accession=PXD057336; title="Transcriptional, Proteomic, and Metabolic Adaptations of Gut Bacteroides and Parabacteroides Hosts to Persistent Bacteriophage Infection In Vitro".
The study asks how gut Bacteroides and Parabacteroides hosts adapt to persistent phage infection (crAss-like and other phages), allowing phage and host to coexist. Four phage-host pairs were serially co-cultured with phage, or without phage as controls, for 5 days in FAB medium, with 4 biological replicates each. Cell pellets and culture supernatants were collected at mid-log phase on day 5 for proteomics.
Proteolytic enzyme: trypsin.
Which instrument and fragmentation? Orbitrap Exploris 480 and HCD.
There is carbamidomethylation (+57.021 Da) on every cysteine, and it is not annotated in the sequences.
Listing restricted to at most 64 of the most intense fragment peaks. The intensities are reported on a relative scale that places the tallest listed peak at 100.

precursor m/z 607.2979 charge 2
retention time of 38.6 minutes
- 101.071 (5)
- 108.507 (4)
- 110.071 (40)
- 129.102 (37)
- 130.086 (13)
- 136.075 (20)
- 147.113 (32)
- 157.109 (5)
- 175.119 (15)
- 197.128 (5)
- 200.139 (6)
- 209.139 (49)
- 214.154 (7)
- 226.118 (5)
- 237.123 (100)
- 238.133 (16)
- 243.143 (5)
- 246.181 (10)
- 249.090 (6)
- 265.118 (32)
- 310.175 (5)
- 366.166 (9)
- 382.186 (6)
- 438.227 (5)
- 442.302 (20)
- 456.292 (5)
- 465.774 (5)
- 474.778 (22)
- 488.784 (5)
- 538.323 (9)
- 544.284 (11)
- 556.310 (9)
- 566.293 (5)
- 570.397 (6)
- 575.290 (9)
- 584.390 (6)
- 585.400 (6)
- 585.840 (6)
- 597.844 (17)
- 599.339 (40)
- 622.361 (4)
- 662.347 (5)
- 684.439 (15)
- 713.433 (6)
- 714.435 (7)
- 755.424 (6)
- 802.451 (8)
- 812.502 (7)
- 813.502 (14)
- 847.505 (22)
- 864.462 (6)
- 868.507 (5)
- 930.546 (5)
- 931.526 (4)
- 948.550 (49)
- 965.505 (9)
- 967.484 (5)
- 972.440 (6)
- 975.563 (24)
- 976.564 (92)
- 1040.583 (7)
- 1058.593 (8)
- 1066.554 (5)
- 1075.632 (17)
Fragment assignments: y1-H2O = 129.10; y1 = 147.11; imm Y = 136.08; y1-NH3 = 130.09; y8 = 965.51; y7 = 864.46; b2 = 249.09; imm Q = 101.07; y2 = 310.18; y9 = 1066.55; y3 = 438.23; y5 = 622.36
Interpretation: M(ox)TTNQAIQYK
Match confidence: 90%
Not ruled out: none in contention
Modified residues: oxidation on M1
Molecular formula: C51H84N14O18S
Theoretical neutral mass: 1212.5809 Da
Bonds covered: 7 of 9
From protein: Redox-sensing transcriptional repressor Rex (rex, A0A414L2Q3)
Location: 4-13
Species: Bacteroides intestinalis
Observed mass: 1212.581 Da
Residues the ladder does not order: N4-Q5, A6-I7
Likely also present: HVYVEKPLAR/2 at m/z 606.35, with y1 = 175.12; y4 = 456.29; y5 = 584.39; y6 = 713.43; y7 = 812.50; y8 = 975.56